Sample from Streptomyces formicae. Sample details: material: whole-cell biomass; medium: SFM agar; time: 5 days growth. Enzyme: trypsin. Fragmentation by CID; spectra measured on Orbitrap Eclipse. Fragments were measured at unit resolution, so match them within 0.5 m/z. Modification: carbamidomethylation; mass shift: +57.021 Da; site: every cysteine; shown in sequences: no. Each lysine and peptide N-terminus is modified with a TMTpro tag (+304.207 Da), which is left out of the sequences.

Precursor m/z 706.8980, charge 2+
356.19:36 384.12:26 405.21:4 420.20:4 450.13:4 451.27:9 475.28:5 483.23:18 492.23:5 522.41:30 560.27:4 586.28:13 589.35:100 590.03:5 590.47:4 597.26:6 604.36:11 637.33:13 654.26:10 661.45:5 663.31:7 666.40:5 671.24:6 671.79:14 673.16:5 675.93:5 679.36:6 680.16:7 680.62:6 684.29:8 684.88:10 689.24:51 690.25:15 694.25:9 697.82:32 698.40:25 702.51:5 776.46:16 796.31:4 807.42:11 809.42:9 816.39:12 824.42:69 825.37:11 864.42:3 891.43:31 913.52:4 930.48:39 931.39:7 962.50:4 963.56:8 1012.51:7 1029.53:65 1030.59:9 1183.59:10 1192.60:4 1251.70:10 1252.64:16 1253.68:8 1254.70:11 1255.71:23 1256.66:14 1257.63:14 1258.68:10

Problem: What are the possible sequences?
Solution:
* GLEGDDAK	99%

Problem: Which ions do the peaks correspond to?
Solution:
- 405.21: y5++
- 451.27: y1
- 475.28: b2
- 522.41: y2
- 586.28: b3-H2O
- 604.36: b3
- 637.33: y3
- 661.45: b4
- 697.82: precursor-H2O++
- 776.46: b5
- 809.42: y5
- 891.43: b6
- 962.50: b7